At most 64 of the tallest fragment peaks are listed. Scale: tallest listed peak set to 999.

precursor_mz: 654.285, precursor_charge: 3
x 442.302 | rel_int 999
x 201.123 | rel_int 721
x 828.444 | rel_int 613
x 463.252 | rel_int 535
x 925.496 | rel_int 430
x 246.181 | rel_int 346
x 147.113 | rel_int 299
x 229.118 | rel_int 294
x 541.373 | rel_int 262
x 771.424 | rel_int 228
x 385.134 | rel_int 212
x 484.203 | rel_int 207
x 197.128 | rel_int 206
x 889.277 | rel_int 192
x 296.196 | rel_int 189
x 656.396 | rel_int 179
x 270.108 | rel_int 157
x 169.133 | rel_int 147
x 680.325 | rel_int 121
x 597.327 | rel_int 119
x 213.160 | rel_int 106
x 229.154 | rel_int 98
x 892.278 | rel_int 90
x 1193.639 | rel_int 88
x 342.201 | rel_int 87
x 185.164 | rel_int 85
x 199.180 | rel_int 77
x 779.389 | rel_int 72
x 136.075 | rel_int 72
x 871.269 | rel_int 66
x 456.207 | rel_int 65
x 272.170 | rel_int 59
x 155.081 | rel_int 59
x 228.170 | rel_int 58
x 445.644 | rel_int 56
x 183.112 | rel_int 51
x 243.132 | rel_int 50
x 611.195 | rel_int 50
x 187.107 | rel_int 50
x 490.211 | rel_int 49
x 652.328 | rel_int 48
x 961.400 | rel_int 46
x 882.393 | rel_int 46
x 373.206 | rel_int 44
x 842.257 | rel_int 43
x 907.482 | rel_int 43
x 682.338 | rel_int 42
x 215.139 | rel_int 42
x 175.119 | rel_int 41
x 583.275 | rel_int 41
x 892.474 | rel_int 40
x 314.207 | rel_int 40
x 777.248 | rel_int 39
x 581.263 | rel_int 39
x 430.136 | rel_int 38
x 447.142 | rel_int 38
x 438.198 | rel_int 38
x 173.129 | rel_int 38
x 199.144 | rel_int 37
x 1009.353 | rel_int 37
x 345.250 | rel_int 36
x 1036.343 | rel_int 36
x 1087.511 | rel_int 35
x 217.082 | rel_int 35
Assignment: DLLSEYDFPGDDVPVVK and an iron(III) ion in place of three protons (+52.911 Da), position not fixed by the fragments
Match confidence: 90%
Taxon: Bacillus atrophaeus
Neutral mass: 1959.833 Da
Peak identities:
x 442.302 | rel_int 999 | ion y4+
x 201.123 | rel_int 721 | ion a2+
x 828.444 | rel_int 613 | ion y8+
x 463.252 | rel_int 535 | ion y9++
x 925.496 | rel_int 430 | ion y9+
x 246.181 | rel_int 346 | ion y2+
x 147.113 | rel_int 299 | ion y1+
x 229.118 | rel_int 294 | ion b2+
x 541.373 | rel_int 262 | ion y5+
x 771.424 | rel_int 228 | ion y7+
x 385.134 | rel_int 212 | ion int. PGDD
x 484.203 | rel_int 207 | ion int. PGDDV
x 197.128 | rel_int 206 | ion int. VP
x 889.277 | rel_int 192 | ion b7+
x 296.196 | rel_int 189 | ion int. VPV
x 656.396 | rel_int 179 | ion y6+
x 270.108 | rel_int 157 | ion int. PGD
x 169.133 | rel_int 147 | ion int. VP-CO
x 680.325 | rel_int 121 | ion ?
x 597.327 | rel_int 119 | ion ?
x 213.160 | rel_int 106 | ion ?
x 229.154 | rel_int 98 | ion y2-NH3+
x 892.278 | rel_int 90 | ion ?
x 1193.639 | rel_int 88 | ion ?
x 342.201 | rel_int 87 | ion b3+
x 185.164 | rel_int 85 | ion ?
x 199.180 | rel_int 77 | ion ?
x 779.389 | rel_int 72 | ion ?
x 136.075 | rel_int 72 | ion immonium Y
x 871.269 | rel_int 66 | ion b7-H2O+
x 456.207 | rel_int 65 | ion ?
x 272.170 | rel_int 59 | ion ?
x 155.081 | rel_int 59 | ion int. PG
x 228.170 | rel_int 58 | ion y2-H2O+
x 445.644 | rel_int 56 | ion ?
x 183.112 | rel_int 51 | ion ?
x 243.132 | rel_int 50 | ion ?
x 611.195 | rel_int 50 | ion ?
x 187.107 | rel_int 50 | ion ?
x 490.211 | rel_int 49 | ion ?
x 652.328 | rel_int 48 | ion ?
x 961.400 | rel_int 46 | ion ?
x 882.393 | rel_int 46 | ion ?
x 373.206 | rel_int 44 | ion ?
x 842.257 | rel_int 43 | ion ?
x 907.482 | rel_int 43 | ion y9-H2O+
x 682.338 | rel_int 42 | ion ?
x 215.139 | rel_int 42 | ion ?
x 175.119 | rel_int 41 | ion ?
x 583.275 | rel_int 41 | ion ?
x 892.474 | rel_int 40 | ion ?
x 314.207 | rel_int 40 | ion a3+
x 777.248 | rel_int 39 | ion ?
x 581.263 | rel_int 39 | ion ?
x 430.136 | rel_int 38 | ion ?
x 447.142 | rel_int 38 | ion ?
x 438.198 | rel_int 38 | ion ?
x 173.129 | rel_int 38 | ion y3++
x 199.144 | rel_int 37 | ion int. VV
x 1009.353 | rel_int 37 | ion ?
x 345.250 | rel_int 36 | ion y3+
x 1036.343 | rel_int 36 | ion b8+
x 1087.511 | rel_int 35 | ion ?
x 217.082 | rel_int 35 | ion ?

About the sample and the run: The specimen is from Bacillus atrophaeus ATCC 9372. Recorded for this sample: strain: ATCC 9372; material: spores; extract: SDS-PAGE single band, trypsin digest. Enzyme: trypsin. The instrument was Q Exactive HF.